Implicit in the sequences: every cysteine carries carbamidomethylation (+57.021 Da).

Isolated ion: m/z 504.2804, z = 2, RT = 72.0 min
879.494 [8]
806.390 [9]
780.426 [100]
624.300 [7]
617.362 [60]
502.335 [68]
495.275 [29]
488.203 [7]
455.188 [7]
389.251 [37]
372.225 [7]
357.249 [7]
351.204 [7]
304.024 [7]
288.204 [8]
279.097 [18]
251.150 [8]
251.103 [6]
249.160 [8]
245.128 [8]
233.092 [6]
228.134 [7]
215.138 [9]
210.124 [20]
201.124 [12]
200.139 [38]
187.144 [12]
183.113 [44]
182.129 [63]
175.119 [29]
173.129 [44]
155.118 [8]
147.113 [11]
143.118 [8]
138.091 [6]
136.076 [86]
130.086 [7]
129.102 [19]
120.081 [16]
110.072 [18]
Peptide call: QVYDITLR, almost certain
Elemental formula: C45H74N12O14
Calculated mass: 1006.5447 Da
Intensity explained: 62%
Source protein: Uncharacterized protein (HCBAA847_1833, A0AAI8MNV2)
Residues: 79-86
Organism: Helicobacter cinaedi
Residues whose order the peaks leave open: none
Ions assigned:
| m/z | ion |
|---|---|
| 136.076 | immonium Y |
| 175.119 | y1 |
| 187.144 | internal IT-CO |
| 200.139 | a2 |
| 210.124 | b2-H2O |
| 215.138 | internal IT |
| 228.134 | b2 |
| 251.103 | internal YD-CO |
| 279.097 | internal YD |
| 288.204 | y2 |
| 372.225 | y3-NH3 |
| 389.251 | y3 |
| 495.275 | parent-H2O^2+ |
| 502.335 | y4 |
| 617.362 | y5 |
| 780.426 | y6 |
| 879.494 | y7 |

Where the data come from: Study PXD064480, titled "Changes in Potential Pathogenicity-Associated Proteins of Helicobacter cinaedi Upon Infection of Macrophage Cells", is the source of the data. The sample originates from Helicobacter cinaedi CCUG 18818 = ATCC BAA-847. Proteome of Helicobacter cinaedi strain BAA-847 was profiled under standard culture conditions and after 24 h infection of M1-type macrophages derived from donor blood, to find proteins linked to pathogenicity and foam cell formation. Conditions of this sample: strain: ATCC BAA-847. The peptides come from proteins digested with trypsin. The mass spectrometer used for acquisition was Q Exactive HF.